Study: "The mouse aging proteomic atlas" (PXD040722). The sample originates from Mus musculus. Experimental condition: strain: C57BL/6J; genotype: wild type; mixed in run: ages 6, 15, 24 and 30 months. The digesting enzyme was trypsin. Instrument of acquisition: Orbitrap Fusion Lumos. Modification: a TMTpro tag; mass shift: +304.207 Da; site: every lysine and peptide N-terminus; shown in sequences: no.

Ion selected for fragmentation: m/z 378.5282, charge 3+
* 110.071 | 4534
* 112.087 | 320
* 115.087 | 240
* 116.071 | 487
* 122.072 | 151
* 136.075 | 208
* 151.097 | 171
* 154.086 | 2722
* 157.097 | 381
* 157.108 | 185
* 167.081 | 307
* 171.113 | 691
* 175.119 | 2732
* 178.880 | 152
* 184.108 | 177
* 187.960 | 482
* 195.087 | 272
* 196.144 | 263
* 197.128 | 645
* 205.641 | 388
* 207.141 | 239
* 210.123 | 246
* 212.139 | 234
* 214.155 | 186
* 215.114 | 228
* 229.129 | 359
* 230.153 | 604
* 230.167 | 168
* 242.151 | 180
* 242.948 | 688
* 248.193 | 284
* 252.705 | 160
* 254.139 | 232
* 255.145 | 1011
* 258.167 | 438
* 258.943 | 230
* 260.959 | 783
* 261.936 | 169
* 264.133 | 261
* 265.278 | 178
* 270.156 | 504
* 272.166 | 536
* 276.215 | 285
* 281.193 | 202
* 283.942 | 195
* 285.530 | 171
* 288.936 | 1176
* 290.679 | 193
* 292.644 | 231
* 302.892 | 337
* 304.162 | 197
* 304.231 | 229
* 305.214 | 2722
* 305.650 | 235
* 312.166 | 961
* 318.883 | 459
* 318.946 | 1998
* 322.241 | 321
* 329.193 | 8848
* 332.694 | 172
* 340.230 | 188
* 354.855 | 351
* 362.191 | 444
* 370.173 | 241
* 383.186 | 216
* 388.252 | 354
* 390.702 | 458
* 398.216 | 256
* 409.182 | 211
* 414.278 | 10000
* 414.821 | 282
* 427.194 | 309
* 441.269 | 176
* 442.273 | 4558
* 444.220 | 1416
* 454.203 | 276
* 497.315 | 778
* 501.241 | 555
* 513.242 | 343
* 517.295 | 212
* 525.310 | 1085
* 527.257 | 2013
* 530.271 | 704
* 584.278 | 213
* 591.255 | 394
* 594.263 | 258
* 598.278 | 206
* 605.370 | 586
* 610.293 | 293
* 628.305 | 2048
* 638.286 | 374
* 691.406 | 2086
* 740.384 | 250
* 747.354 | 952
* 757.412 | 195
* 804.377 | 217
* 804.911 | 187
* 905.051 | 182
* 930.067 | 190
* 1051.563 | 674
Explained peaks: 110.071: imm(H) | 112.087: imm(R-NH3) | 157.108: y1-H2O | 175.119: y1 | 255.145: y2-NH3 | 272.166: b2++ | 305.214: cleaved tag | 312.166: y3-NH3 | 329.193: y3 | 414.278: a1 | 427.194: y4-NH3 | 442.273: b1 | 444.220: y4 | 525.310: b2-H2O | 527.257: y5-CH4SO | 591.255: y5 | 628.305: y6-CH4SO
Call: HTM[+15.9949]DGPR, 0.95
Formula: C40[13C]7H77N13[15N]2O15S | Neutral mass: 1132.563 Da | Stretches of unproven order: G5-P6